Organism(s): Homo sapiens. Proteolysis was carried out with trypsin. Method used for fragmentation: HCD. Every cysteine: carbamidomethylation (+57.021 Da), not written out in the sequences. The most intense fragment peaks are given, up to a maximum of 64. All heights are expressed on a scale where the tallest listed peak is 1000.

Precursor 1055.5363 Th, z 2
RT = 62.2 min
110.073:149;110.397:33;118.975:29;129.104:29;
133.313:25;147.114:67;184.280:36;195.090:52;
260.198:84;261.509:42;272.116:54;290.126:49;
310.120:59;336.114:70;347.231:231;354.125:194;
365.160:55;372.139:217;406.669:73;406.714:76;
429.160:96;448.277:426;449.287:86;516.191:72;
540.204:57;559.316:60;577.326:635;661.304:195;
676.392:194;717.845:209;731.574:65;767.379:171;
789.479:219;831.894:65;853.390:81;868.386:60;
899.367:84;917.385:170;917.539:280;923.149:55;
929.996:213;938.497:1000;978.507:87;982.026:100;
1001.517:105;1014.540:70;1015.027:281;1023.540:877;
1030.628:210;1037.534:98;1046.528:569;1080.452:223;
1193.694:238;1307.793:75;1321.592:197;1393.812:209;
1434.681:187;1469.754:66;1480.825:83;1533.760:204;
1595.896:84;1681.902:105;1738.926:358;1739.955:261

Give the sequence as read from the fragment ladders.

The precursor ion (m/z 1055.5363, charge 2+) has a neutral mass of 2109.058 Da.

y series (read from the C-terminus; start 19.018, water plus a proton):
y1 147.114: +128.096 = K
y2 260.198: +113.084 = L/I
y3 347.231: +87.033 = S
y4 448.277: +101.046 = T
y5 577.326: +129.049 = E
y6 676.392: +99.066 = V
y7 789.479: +113.087 = L/I
y8 917.539: +128.060 = Q
y9 1030.628: +113.089 = L/I
y10 1193.694: +163.066 = Y
y12 1393.812: +200.118 = perhaps L/I + S, or T + V (order unknown)
y13 1480.825: +87.013 = S
y15 1681.902: +201.077 = perhaps N + S (order unknown)
y16 1738.926: +57.024 = G
Step from the final y ion to the whole peptide (MH+): 371.14 = a gap, left open

b ions read from the N-terminal end; the starting point is a proton (1.007):
b(n) 372.139: +371.132 = a gap, left open
b(n) 429.160: +57.021 = G
b(n) 516.191: +87.031 = S
b(n) 917.385: +401.194 = a gap, left open
b(n) 1080.452: +163.067 = Y
b(n) 1321.592: +241.140 = perhaps L/I + Q (order unknown)
b(n) 1434.681: +113.089 = L/I
b(n) 1533.760: +99.079 = V

Across the two ladders, b 516.191 to the complement of y 1480.825: 114.06 = N

The steps fix [371.132]GSNS[200.118]YLQLVETSLK, where a mass stands for residues that they leave open. L stands for leucine or isoleucine, which have the same mass.

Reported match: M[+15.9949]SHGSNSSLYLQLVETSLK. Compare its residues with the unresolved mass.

Gap 371.132 -> M[+15.9949]SH (371.126)
Gap 200.118 -> SL (200.116)
Peptide mass: 2109.041 Da (calculated).

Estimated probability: 0.99
Identified fragments:
147.114  y1 +K
260.198  y2 +L
347.231  y3 +S
448.277  y4 +T
577.326  y5 +E
676.392  y6 +V
789.479  y7 +L
917.539  y8 +Q
1030.628  y9 +L
1193.694  y10 +Y
1393.812  y12 +SL
1480.825  y13 +S
1681.902  y15 +SN
1738.926  y16 +G
938.497  y17 2+ +H
982.026  y18 2+ +S
372.139  b3 +M[+15.9949]SH
429.160  b4 +G
516.191  b5 +S
917.385  b9
1080.452  b10 +Y
1321.592  b12 +LQ
661.304  b12 2+
1434.681  b13 +L
717.845  b13 2+
1533.760  b14 +V
767.379  b14 2+
831.894  b15 2+ +E
129.104  y1-H2O
559.316  y5-H2O
929.996  y17-NH3 2+
354.125  b3-H2O
365.160  b4-CH4SO
853.390  b9-CH4SO
899.367  b9-H2O
1469.754  b14-CH4SO
1023.540  precursor-CH4SO 2+
1046.528  precursor-H2O 2+
195.090  int(HG)
110.073  imm(H)